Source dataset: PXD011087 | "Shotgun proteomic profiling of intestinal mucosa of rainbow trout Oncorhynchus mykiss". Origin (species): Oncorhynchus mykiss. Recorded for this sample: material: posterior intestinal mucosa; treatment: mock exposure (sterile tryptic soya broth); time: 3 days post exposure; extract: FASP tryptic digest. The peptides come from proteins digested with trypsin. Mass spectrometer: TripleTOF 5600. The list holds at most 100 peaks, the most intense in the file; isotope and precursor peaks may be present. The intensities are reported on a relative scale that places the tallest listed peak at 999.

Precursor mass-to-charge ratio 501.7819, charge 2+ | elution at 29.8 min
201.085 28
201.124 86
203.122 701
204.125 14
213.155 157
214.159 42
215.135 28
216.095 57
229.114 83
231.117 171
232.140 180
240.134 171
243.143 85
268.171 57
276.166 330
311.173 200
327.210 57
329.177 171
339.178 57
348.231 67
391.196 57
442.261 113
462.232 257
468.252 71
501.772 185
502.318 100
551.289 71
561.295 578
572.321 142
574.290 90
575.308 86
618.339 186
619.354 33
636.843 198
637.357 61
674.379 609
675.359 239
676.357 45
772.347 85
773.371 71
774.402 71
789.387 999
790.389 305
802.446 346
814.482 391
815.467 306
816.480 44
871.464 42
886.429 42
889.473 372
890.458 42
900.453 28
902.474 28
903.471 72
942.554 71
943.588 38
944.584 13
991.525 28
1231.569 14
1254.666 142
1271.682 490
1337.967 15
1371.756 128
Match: ISQIVADTR
Estimated confidence: 0.99
PTMs: none; Precursor mass error: -1.3 ppm; Matched intensity: 31%; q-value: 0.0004; Neutral mass: 1001.549 Da; Stretches of unproven order: T8-R9
Peak annotations: 276.17 = y2; 391.20 = y3; 462.23 = y4; 561.30 = y5; 674.38 = y6; 802.45 = y7; 889.47 = y8; 201.12 = b2; 329.18 = b3; 442.26 = b4; 871.46 = y8-H2O; 311.17 = b3-H2O